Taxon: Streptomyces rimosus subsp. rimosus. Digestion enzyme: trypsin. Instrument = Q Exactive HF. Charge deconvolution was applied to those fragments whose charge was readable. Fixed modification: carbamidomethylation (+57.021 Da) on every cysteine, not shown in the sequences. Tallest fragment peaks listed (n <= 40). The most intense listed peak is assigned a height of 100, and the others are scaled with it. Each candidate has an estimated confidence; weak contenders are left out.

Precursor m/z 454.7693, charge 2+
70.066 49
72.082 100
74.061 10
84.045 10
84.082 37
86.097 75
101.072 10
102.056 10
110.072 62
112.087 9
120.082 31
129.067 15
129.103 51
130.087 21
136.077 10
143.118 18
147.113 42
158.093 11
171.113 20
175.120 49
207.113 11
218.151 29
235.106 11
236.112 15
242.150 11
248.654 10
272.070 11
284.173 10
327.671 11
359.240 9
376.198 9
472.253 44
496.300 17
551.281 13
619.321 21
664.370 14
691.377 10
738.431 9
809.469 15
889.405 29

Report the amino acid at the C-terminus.
Arginine, written R.

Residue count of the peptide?
8 residues.

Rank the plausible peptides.
VAELHAIR (98%)

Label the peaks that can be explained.
immonium V = 72.082; immonium E-H2O = 84.045; immonium L/I = 86.097; immonium E = 102.056; immonium H = 110.072; immonium R-NH3 = 112.087; a2 = 143.118; y1-NH3 = 158.093; b2 = 171.113; y1 = 175.120; y4(2+) = 248.654; y3 = 359.240; y4 = 496.300; y6 = 738.431; y7 = 809.469

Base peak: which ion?
The ion observed at m/z 72.082 is immonium V. It represents the immonium ion of valine.

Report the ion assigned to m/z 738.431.
For m/z 738.431, the assignment is y6: the last 6 residues (ELHAIR), charge 1+.